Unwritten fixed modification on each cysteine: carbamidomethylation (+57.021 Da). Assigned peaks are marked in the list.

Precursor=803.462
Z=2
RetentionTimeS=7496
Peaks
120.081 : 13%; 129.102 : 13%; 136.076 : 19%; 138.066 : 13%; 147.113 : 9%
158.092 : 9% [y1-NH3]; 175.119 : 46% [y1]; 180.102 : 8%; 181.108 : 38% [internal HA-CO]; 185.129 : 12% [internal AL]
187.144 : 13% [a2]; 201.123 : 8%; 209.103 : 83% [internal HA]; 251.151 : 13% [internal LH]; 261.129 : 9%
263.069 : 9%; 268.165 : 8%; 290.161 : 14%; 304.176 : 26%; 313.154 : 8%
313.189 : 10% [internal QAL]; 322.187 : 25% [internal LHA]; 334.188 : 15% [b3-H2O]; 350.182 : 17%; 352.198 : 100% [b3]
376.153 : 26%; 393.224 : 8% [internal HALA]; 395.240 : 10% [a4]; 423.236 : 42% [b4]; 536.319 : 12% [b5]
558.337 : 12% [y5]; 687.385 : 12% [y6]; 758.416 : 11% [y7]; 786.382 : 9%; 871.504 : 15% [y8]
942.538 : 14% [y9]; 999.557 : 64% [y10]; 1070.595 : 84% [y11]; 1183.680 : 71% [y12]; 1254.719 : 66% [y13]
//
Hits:
1. TLHALAGALAEQALAR (confidence 99%)
Modified residues: none | Calculated monoisotopic mass: 1604.8998 Da | Explained intensity: 79% | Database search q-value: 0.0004 | Stretches of unproven order: T1-H3, Q12-A15

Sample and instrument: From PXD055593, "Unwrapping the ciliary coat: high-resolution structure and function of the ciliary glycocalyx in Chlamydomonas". Sample from Chlamydomonas reinhardtii. Recorded for this sample: strain: M32; genotype: wild type; material: isolated cilia. Enzyme: trypsin. The mass spectrometer used was Q Exactive HF, with HCD as the fragmentation method.